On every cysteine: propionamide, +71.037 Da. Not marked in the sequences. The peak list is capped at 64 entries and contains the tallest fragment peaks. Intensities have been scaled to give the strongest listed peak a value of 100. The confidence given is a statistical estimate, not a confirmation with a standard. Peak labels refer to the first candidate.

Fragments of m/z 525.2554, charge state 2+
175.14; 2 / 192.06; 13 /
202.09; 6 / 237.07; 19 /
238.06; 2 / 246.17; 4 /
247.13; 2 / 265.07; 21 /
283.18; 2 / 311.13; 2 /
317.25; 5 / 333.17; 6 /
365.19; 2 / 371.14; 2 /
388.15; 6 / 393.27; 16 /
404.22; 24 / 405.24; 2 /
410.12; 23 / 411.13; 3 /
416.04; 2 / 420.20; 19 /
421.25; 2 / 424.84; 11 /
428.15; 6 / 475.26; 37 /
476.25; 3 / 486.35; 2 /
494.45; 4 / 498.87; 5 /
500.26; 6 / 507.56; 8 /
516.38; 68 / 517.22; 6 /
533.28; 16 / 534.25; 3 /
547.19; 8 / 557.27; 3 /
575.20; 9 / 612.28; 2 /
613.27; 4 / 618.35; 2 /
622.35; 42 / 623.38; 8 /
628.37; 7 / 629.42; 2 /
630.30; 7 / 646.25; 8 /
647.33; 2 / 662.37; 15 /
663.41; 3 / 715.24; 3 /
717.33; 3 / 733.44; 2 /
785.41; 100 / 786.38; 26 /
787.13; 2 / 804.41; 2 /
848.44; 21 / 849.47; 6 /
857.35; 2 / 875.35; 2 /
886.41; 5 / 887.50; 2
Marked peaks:
y1 175.14
a2 237.07
y2 246.17
b2 265.07
y3 317.25
y7^2 393.27
y4 404.22
y4 isotope 405.24
b3-18 410.12
b3 428.15
y5 475.26
y5 isotope 476.25
precursor-18^2 516.38
b4-18 557.27
b4 575.20
y6 622.35
y6 isotope 623.38
b5 646.25
b5 isotope 647.33
b6-18 715.24
y7 785.41
b7 804.41
b8-18 857.35
b8 875.35
y8 886.41
y8 isotope 887.50
Best hit: YTYFASAAR, 99%
Mods: none; Theoretical neutral mass: 1048.4978 Da; Share of listed intensity explained: 63%; Backbone bonds with an ion: 8 of 8; Order taken from the database: none

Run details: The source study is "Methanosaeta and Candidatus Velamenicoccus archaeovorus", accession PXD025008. Sample conditions: run type: fraction series; organism: Methanosaeta and Candidatus Velamenicoccus archaeovorus (enrichment culture); material: cells; medium: methanogenic medium with limonene as carbon source; fraction: gel slice 10. For digestion, trypsin was used. The fragmentation method was CID, and the measurements were made on LTQ Orbitrap Velos. Fragment m/z values are accurate only to about 0.5.